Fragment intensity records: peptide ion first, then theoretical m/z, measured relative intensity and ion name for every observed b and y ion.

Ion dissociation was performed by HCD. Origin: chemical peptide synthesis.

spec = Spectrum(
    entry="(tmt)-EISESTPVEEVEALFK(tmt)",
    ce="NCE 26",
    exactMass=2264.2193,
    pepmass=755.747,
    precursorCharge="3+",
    mz=[376.2757, 472.2969, 523.3442, 559.3289, 636.4282, 688.3715, 695.3950, 707.4653, 775.4035, 836.5079, 876.4512, 935.5764, 1064.6189, 1072.5724, 1193.6615, 1201.6150, 1330.6576, 1429.7260],
    relInt=[50, 3, 100, 2, 37, 4, 3, 26, 5, 29, 59, 5, 3, 18, 2, 12, 12, 2],
    label=["y1", "b2", "y2", "b3", "y3", "b4", "y10^2", "y4", "b5", "y5", "b6", "y6", "y7", "b8", "y8", "b9", "b10", "b11"]
)

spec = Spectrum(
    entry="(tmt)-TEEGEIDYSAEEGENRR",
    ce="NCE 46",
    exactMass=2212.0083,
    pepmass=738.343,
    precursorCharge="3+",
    mz=[175.1190, 223.1351, 316.1672, 331.2179, 380.6884, 445.2630, 460.2605, 480.7283, 524.2443, 589.3031, 605.7760, 631.3270, 646.3245, 719.8315, 760.3696, 775.3671, 888.4512, 960.4493, 1003.4781, 1047.4813, 1166.5415],
    relInt=[65, 13, 15, 26, 9, 4, 43, 3, 4, 46, 12, 4, 59, 1, 2, 100, 9, 1, 39, 2, 1],
    label=["y1", "y3^2", "y5^2", "b1", "y6^2", "y3", "b2", "y8^2", "y9^2", "b3", "y10^2", "y5", "b4", "y12^2", "y6", "b5", "b6", "y8", "b7", "y9", "b8"]
)

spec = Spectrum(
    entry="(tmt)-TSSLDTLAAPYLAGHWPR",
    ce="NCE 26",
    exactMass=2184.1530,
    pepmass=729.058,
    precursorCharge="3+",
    mz=[272.1717, 418.7299, 458.2510, 548.7880, 584.3065, 652.3314, 723.3685, 733.3929, 834.4406, 836.4526, 864.4619, 947.5247, 957.5016, 999.5159, 1018.5618, 1089.5989, 1096.5687, 1167.6058, 1238.6429],
    relInt=[11, 6, 6, 83, 22, 17, 28, 17, 39, 11, 11, 11, 6, 6, 22, 50, 100, 17, 11],
    label=["y2", "y7^2", "y3", "y9^2", "y10^2", "y5", "y6", "b5", "b6", "y7", "b15^2", "b7", "b16^2", "y8", "b8", "b9", "y9", "y10", "y11"]
)

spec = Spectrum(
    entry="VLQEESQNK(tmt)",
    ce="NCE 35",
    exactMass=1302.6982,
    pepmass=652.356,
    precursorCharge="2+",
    mz=[213.1598, 341.2183, 376.2757, 470.2609, 490.3187, 546.2802, 599.3035, 618.3773, 705.4092, 834.4518, 963.4944, 1091.5530],
    relInt=[28, 32, 56, 11, 79, 12, 12, 37, 100, 60, 59, 12],
    label=["b2", "b3", "y1", "b4", "y2", "y7^2", "b5", "y3", "y4", "y5", "y6", "y7"]
)

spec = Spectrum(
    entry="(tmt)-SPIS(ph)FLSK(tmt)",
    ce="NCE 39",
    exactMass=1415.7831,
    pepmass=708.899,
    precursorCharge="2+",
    mz=[317.2022, 376.2757, 414.2550, 463.3078, 527.3391, 576.3918, 723.4603],
    relInt=[100, 44, 4, 46, 12, 24, 15],
    label=["b1", "y1", "b2", "y2", "b3", "y3", "y4"]
)

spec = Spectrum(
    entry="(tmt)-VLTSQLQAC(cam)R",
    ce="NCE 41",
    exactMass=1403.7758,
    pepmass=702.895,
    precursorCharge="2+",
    mz=[175.1190, 329.2386, 335.1496, 406.1867, 442.3227, 534.2453, 543.3704, 630.4024, 647.3293, 758.4610, 775.3879, 862.4200, 871.5450, 963.4677, 1076.5518],
    relInt=[100, 71, 15, 12, 45, 10, 27, 27, 10, 60, 10, 19, 20, 22, 35],
    label=["y1", "b1", "y2", "y3", "b2", "y4", "b3", "b4", "y5", "b5", "y6", "y7", "b6", "y8", "y9"]
)